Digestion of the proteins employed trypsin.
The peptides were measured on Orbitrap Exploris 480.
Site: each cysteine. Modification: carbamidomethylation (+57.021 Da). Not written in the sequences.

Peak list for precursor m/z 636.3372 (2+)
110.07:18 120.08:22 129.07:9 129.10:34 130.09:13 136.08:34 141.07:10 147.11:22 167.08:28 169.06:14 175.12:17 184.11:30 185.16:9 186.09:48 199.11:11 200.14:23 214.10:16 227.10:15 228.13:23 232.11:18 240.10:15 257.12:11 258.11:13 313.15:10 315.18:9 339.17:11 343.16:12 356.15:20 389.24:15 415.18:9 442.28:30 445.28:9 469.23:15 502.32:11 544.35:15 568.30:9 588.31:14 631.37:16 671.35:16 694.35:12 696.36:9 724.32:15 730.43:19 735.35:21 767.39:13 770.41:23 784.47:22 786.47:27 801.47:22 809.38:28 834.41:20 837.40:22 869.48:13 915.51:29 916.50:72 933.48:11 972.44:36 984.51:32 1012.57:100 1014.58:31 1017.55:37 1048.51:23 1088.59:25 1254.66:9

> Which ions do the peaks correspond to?
mz,ion
1012.57,y9
129.10,y1-H2O
915.51,y8
809.38,b7-H2O
786.47,y7
147.11,y1
232.11,a2
544.35,y5
130.09,y1-NH3
445.28,y4

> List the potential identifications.
1. QMPEEIVQAVK (99%)
Likely also present: ANATDAVEILEK, 2+, precursor 637.34. Ions: b2 186.09, b3 257.12, y3 389.24, y4 502.32, y5 631.37, y6 730.43, y7 801.47, y8 916.50, y9 1017.55, y10 1088.59